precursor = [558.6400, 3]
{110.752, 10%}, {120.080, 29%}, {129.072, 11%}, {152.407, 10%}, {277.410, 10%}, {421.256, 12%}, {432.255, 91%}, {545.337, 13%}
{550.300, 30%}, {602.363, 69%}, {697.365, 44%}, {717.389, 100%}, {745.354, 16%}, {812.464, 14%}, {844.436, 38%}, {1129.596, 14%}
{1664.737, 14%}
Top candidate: VAHLEFFLDGLGSLR - very strong, 99%
Chemical formula: C78H120N20O21; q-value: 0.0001; From protein: Beta-1,4 N-acetylgalactosaminyltransferase 1 (B4galnt1, Q10468); Position in protein: 458-472; Observed mass: 1672.898 Da
What each peak is: 432.255 -> y4 | 545.337 -> y5 | 602.363 -> y6 | 717.389 -> y7 | 421.256 -> b4 | 550.300 -> b5 | 697.365 -> b6 | 844.436 -> b7 | 812.464 -> y8-H2O | 120.080 -> imm. F

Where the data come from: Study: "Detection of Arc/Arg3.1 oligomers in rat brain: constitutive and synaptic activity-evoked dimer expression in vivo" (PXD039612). The sample was prepared from Rattus norvegicus. Protein cleavage by trypsin. Acquired on Orbitrap Exploris 480 with HCD.